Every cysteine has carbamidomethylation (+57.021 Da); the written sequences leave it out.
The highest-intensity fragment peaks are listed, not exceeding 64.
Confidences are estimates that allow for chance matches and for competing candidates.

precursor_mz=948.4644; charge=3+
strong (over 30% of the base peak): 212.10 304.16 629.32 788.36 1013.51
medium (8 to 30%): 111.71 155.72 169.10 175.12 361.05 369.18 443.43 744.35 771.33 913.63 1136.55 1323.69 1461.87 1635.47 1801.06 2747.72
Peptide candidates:
- APAEAANYPFCTINPNVGIVDLPDER	90%
Calculated monoisotopic mass: 2842.3596 Da | Precursor mass error: +4.1 ppm | Explained intensity: 67% | Source protein: Ribosome-binding ATPase YchF (ychF, A0AA87NRC4) | Location: 25-50 | Measured neutral mass: 2842.371 Da
Assignments: b(2) (169.10), y(1) (175.12), internal-NP (212.10), y(2) (304.16), b(4) (369.18), y(5) (629.32), y(6) (744.35), b(8)-NH3 (771.33), b(8) (788.36), y(9) (1013.51), y(12) (1323.69)

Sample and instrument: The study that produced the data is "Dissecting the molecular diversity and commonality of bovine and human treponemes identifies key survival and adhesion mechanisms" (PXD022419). Experimental condition: material: cell pellet. Proteolytic enzyme: trypsin. The instrument used was Q Exactive.